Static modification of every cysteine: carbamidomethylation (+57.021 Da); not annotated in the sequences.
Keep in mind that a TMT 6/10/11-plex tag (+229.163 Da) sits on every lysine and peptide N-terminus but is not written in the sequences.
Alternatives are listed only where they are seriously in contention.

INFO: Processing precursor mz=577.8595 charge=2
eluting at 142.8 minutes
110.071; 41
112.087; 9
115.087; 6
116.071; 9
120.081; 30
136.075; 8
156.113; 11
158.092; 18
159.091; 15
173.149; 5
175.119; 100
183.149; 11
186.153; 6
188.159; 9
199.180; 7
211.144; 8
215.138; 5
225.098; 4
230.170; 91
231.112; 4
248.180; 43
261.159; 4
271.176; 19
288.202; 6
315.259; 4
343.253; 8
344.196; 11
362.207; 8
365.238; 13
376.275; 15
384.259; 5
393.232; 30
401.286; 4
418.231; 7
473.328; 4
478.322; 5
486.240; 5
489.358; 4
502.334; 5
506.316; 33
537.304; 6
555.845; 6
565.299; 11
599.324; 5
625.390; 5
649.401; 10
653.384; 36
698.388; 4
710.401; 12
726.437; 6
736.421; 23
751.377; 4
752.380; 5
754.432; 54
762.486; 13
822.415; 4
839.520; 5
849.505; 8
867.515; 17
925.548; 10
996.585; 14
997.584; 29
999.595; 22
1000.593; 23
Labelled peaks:
m/z 175.12: y1
m/z 230.17: intact tag
m/z 754.43: b4
m/z 653.38: b3
m/z 506.32: b2
m/z 393.23: b1
m/z 120.08: Imm-F
m/z 736.42: b4-H2O
m/z 271.18: y2-NH3
m/z 158.09: y1-NH3
m/z 867.52: b5
m/z 762.49: y6
m/z 365.24: a1
m/z 344.20: internal-LFT-H2O
m/z 649.40: y5
m/z 112.09: Imm-R-NH3
m/z 136.08: Imm-Y
m/z 362.21: internal-LFT
m/z 849.51: b5-H2O
m/z 288.20: y2
m/z 726.44: a4
m/z 478.32: a2
m/z 839.52: a5
m/z 384.26: y3-NH3
m/z 215.14: internal-TL
m/z 502.33: y4
m/z 625.39: a3
m/z 261.16: internal-LF
m/z 401.29: y3
Peptide call: YLFTLIR
Estimated confidence: almost certain
Mods: only the fixed ones
Calculated monoisotopic mass: 1153.7062 Da
Precursor mass error: -1.5 ppm
Matched intensity: 60%
Bonds covered: 6 of 6
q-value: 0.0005
Protein's organism: Mus musculus
Precursor neutral mass: 1153.704 Da
Residues whose order the peaks leave open: none
Another precursor seems to contribute: MGFWAPLVLSHSR [z=3] - b2 418.23, y4 486.24, b3 565.30, y5 599.32, y6 698.39, b4 751.38, b5 822.42

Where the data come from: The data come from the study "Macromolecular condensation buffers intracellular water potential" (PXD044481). Species: Mus musculus. Recorded for this sample: material: primary lung fibroblasts; tmt channels: control, hypoosmotic, hyperosmotic, low temperature, high temperature (duplicates) mixed in one run. The peptides come from proteins digested with trypsin. The mass spectrometer used was Q Exactive, with HCD as the fragmentation method.